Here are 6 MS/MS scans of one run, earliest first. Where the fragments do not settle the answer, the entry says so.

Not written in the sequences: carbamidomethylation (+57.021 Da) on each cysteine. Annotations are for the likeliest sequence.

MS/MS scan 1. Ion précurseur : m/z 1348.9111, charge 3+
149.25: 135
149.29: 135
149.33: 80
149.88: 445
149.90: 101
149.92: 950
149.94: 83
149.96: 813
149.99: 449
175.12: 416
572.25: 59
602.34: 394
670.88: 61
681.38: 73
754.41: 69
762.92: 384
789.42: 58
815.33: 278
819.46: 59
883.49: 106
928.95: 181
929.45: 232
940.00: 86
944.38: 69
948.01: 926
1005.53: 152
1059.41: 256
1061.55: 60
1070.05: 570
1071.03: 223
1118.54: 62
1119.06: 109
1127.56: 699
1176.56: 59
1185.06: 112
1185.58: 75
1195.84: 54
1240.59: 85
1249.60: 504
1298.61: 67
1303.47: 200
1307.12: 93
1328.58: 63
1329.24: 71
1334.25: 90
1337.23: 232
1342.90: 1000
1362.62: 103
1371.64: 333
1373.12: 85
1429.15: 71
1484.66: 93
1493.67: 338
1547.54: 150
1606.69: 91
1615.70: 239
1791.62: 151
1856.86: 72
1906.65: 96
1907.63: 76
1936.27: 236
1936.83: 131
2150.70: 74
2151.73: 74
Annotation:
ion	m/z
y1 +R	175.12
y6	681.38
y10++	602.34
y11++ +H	670.88
y13++ +PS	762.92
y14++ +I	819.46
y15++ +Q	883.49
y16++ +E	948.01
y17++ +D	1005.53
y18++ +E	1070.05
y19++ +D	1127.56
y20++ +D	1185.06
y21++ +E	1249.60
y22++ +D	1307.12
y23++ +E	1371.64
y24++ +D	1429.15
y25++ +E	1493.67
y27++ +ED	1615.70
b4	572.25
b6 +QD	815.33
b7 +E	944.38
b8 +D	1059.41
b10 +ED	1303.47
b12 +ED	1547.54
b14 +ED	1791.62
b15 +D	1906.65
b17 +ED	2150.70
y13-NH3++	754.41
y18-NH3++	1061.55
y19-H2O++	1118.54
y19-NH3++	1119.06
y20-NH3++	1176.56
y21-H2O++	1240.59
y22-NH3++	1298.61
y23-H2O++	1362.62
y25-H2O++	1484.66
y27-H2O++	1606.69
precursor-H2O+++	1342.90
Possible identities:
1. WQEQQDEDEDEDEDDEDEQIPSHP(+15.99)PRRPSHGKR [0.35]
2. WQEQQDEDEDEDEDDEDEQIPSHPP(+15.99)RRPSHGKR [0.35]
Neutral mass: 4043.711 Da

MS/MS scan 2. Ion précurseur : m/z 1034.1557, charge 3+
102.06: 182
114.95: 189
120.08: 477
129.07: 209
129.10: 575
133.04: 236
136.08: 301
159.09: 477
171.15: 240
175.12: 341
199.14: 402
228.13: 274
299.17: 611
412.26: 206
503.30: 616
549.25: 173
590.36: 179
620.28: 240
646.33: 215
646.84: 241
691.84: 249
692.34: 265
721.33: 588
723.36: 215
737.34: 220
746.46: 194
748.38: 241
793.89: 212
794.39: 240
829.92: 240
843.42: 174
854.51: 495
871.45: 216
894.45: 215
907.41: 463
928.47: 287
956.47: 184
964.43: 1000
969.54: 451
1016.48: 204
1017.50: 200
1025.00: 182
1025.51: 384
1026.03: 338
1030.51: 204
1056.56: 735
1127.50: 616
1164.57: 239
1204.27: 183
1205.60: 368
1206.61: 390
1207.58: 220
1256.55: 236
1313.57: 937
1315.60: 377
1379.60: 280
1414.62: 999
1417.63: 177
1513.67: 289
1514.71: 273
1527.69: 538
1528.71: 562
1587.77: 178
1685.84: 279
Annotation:
ion	m/z
y1 +R	175.12
y4 +NME	549.25
y5 +A	620.28
y6 +T	721.33
y7 +W	907.41
y8 +G	964.43
y9 +Y	1127.50
y10 +E	1256.55
y11 +G	1313.57
y12 +T	1414.62
y13 +V	1513.67
b2 +VV	199.14
b8	854.51
b9 +D	969.54
b10 +S	1056.56
b13++ +PCC	737.34
b14++ +L	793.89
b15 +V	1685.84
b15++	843.42
a2	171.15
imm E	102.06
imm C(cam)	133.04
imm Y	136.08
imm W	159.09
Possible identities:
1. VVVSDRVVDSPCCLVTGEYGWTANMER via the M+1 peak [0.99]
Elemental formula: C131H207N37O44S3 | Monoisotopic mass: 3098.4260 Da | Intensity explained: 47% | Neutral mass: 3099.445 Da (M+1 peak) | Order taken from the database: V3-V8, P11-C13, N24-E26

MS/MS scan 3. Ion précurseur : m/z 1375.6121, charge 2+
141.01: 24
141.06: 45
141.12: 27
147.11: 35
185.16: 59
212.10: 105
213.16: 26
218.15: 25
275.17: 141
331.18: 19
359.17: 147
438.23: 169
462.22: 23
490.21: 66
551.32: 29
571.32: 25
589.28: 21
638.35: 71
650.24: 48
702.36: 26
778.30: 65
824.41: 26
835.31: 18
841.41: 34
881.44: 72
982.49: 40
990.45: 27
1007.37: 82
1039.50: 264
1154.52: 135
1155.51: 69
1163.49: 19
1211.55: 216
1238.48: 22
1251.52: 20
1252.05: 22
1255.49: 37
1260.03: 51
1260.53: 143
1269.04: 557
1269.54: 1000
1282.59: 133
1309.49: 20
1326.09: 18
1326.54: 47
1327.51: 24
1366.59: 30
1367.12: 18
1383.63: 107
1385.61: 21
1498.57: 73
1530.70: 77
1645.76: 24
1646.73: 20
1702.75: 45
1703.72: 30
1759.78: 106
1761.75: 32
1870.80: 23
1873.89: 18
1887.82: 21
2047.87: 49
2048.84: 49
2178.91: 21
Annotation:
ion	m/z
y1 +K	147.11
y2 +A	218.15
y3 +G	275.17
y4 +Y	438.23
y5 +I	551.32
y6 +S	638.35
y8 +GE	824.41
y9 +G	881.44
y10 +T	982.49
y11 +G	1039.50
y12 +N(+0.98)	1154.52
y13 +G	1211.55
y14 +A	1282.59
y15 +T	1383.63
y16 +F	1530.70
y18 +GD	1702.75
y19 +G	1759.78
y20 +Q	1887.82
y21 +C	2047.87
y22 +M	2178.91
y23++ +F	1163.49
y25++ +PN	1269.04
b2 +VI	213.16
b5 +PNF	571.32
b6 +M	702.36
b8 +CQ	990.45
b12	1366.59
y20-NH3	1870.80
y25-H2O++	1260.03
y25-NH3++	1260.53
a2	185.16
int PN	212.10
int PNF	359.17
int PNFM	490.21
int PNFMC	650.24
int PNFMCQ	778.30
y25++ M+1	1269.54
Possible identities:
1. VIPNFMCQGGDFTAGN(+0.98)GTGGESIYGAK via the M+1 peak [0.90]
Elemental formula: C118H177N31O41S2 | Monoisotopic mass: 2748.2160 Da | Intensity explained: 83% | Neutral mass: 2749.210 Da (M+1 peak) | Order taken from the database: V1-I2, P3-N4, G10-D11, G20-E21

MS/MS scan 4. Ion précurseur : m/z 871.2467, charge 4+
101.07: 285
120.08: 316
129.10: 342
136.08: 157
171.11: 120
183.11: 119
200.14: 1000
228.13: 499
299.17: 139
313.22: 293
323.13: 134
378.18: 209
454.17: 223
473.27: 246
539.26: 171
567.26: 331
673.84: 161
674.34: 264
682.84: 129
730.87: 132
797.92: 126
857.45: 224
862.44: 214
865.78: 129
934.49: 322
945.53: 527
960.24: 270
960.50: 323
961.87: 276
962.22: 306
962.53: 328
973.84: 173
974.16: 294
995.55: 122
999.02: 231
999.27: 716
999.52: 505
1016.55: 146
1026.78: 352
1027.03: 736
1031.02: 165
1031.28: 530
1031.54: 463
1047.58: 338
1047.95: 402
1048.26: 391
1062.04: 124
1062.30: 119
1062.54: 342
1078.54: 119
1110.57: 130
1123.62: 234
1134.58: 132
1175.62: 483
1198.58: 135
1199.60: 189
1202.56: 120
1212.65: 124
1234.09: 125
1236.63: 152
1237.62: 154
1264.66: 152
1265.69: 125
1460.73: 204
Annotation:
ion	m/z
y9	945.53
y9++	473.27
y10 +A	1016.55
y12 +TF	1264.66
y22++	1123.62
y28+++	961.87
y31+++ +GTV	1047.58
b2 +IG	171.11
b3 +G	228.13
y1-H2O	129.10
y10-NH3	999.52
a3	200.14
imm F	120.08
Possible identities:
1. IGGIGTVPVGRVETGVLKPGMVVTFAPTGLTTEVK via the M+1 peak [0.60]
Neutral mass: 3480.958 Da (M+1 peak)

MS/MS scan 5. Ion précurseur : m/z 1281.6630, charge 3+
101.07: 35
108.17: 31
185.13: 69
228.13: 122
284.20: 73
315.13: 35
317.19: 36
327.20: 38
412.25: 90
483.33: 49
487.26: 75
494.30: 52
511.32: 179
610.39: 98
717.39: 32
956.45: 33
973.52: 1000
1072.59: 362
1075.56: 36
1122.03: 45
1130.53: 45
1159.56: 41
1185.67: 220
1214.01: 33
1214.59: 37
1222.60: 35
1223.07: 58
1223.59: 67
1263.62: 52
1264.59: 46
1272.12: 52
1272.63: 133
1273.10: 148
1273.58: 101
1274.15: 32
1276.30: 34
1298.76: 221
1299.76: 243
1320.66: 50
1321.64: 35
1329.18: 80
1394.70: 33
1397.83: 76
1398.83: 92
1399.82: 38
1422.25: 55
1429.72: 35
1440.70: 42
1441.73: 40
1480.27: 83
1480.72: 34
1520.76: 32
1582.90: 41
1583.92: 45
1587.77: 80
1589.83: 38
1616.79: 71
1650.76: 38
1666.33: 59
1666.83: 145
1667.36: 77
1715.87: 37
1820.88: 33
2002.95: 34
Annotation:
ion	m/z
y3 +AAR	317.19
y9	973.52
y9++	487.26
y10 +V	1072.59
y11 +I	1185.67
y12 +L	1298.76
y13 +V	1397.83
y15 +GQ	1582.90
b2 +AL	185.13
b3 +V	284.20
b4 +Q	412.25
b5 +V	511.32
b6 +V	610.39
b13	1440.70
b23++	1272.12
b5-NH3	494.30
a5	483.33
int VQ	228.13
int VQV	327.20
imm Q	101.07
b23++ M+1	1272.63
y12 M+1	1299.76
y13 M+1	1398.83
Possible identities:
1. ALVQVVNCN(+0.98)GERVFDGELQEGQVLIVPQNFAVAAR via the M+2 peak [0.70]
2. ALVQVVN(+0.98)CNGERVFDGELQEGQVLIVPQNFAVAAR via the M+2 peak [0.15]
Neutral mass: 3841.967 Da (M+2 peak)

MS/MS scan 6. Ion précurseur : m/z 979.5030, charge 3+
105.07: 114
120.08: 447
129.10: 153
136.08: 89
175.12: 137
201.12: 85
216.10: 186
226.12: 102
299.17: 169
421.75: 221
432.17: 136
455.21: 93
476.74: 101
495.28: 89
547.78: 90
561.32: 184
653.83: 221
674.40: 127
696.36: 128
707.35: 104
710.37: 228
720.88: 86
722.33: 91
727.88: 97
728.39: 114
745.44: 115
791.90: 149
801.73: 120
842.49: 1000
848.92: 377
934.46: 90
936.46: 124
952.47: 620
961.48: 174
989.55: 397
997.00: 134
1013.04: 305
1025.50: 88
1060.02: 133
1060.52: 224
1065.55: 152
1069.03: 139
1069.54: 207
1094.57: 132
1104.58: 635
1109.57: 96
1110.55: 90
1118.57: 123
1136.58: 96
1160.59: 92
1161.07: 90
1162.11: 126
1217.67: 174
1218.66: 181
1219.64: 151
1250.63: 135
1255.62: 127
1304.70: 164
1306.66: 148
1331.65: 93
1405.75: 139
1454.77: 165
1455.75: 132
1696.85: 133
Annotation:
ion	m/z
y5++	299.17
y8 +PEE	952.47
y8++	476.74
y9 +L	1065.55
y10 +A	1136.58
y11 +N	1250.63
b2 +TN	216.10
b4 +DT	432.17
y8-H2O	934.46
Possible identities:
1. TNDTPM(+15.99)IGTLAGANSLLNALPEEVIQHT [0.85]
2. TNDTP(+15.99)MIGTLAGANSLLNALPEEVIQHT [0.05]
Elemental formula: C125H206N34O45S | Monoisotopic mass: 2935.4597 Da | Intensity explained: 15% | Neutral mass: 2935.487 Da | Order taken from the database: T1-N2, D3-T4, P5-L17, P21-E23, V24-T28

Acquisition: The sample: material: tempeh; extract: SDS lysate, S-Trap tryptic peptides. Peptides were generated by digestion with trypsin. Fragmentation was carried out by HCD, with Orbitrap Exploris 480 as the instrument.